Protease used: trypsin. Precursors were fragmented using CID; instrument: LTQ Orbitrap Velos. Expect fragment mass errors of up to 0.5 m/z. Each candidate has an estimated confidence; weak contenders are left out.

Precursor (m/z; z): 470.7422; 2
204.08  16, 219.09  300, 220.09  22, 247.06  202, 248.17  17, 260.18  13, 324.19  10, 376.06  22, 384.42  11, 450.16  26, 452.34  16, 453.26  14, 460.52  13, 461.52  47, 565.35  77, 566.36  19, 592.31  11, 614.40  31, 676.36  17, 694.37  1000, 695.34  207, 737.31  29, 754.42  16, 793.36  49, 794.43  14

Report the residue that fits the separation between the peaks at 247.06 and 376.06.
The spacing comes out at 129.00. That corresponds to glutamate (E), residue mass 129.04.

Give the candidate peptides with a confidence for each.
FVEDFVGK (prob. 99%)

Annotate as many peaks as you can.
219.09 a(2)+; 247.06 b(2)+; 376.06 b(3)+; 450.16 y(4)+; 565.35 y(5)+; 566.36 y(5)+ 13C; 694.37 y(6)+; 695.34 y(6)+ 13C; 737.31 b(6)+; 793.36 y(7)+

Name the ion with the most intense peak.
mz=694.37; ion=y(6)+; description=the last 6 residues (EDFVGK), charge 1+

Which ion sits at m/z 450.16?
Ion: y(4)+. m/z: 450.16. Corresponds to the last 4 residues (FVGK), charge 1+.

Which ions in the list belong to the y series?
y4, y5, y6 and y7.